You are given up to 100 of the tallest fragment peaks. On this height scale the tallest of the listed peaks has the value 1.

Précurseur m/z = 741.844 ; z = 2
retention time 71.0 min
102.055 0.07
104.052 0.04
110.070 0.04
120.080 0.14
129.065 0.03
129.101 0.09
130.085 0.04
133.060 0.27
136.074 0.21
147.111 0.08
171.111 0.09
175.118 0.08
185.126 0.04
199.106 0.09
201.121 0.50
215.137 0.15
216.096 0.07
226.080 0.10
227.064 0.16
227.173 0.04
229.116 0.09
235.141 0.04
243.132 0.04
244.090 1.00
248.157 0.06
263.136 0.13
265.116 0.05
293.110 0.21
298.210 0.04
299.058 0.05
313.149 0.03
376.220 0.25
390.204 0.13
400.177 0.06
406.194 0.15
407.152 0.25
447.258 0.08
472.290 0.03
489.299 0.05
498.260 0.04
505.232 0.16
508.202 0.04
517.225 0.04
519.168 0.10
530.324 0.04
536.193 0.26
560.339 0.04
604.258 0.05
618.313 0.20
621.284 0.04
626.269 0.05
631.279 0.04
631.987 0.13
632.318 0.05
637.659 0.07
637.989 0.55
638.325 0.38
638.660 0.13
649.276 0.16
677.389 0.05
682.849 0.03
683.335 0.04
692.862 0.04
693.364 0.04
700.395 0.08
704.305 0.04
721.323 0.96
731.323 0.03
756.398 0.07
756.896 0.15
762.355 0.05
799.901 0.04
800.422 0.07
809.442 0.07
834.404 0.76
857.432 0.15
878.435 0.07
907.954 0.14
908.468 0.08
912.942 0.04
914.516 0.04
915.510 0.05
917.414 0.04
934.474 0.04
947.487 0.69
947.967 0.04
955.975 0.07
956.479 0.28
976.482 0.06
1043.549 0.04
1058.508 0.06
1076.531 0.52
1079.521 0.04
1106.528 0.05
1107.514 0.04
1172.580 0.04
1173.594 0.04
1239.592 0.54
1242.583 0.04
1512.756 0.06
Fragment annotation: b2 = 244.090, y6 = 721.323, y7 = 834.404, y8 = 947.487, y10 = 1239.592, y9 = 1076.531, internal LD-CO = 201.121, b4 = 536.193, b3 = 407.152, Y immonium = 136.074, internal YE = 293.110, y5 = 618.313, y4 = 505.232, b5 = 649.276, b2-NH3 = 227.064, internal EL-CO = 215.137, internal YEL = 406.194, y3 = 390.204, b2-H2O = 226.080, b4-NH3 = 519.168, internal LD = 229.116, y1 = 175.118, a2 = 216.096, E immonium = 102.055, internal YE-CO = 265.116, b6 = 762.355, a5 = 621.284, a4 = 508.202, internal EL = 243.132, internal LL = 227.173
Putative IDs: {"DQYELLCLDNTR": "confident"}
Mods: none; Formula: C62H99N17O23S; Monoisotopic mass: 1481.6820 Da; Bonds covered: 9 of 11; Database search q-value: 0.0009; Source protein: Serotransferrin (TF, P02787); Location: 240-251; Species: Homo sapiens; Measured neutral mass: 1481.673 Da

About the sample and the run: The sample material stems from Homo sapiens. The sample: material: tracheal aspirate; clinical group: intubated premature infant with lung injury. Digestion protease: trypsin. The fragmentation method was HCD, and the measurements were made on Q Exactive.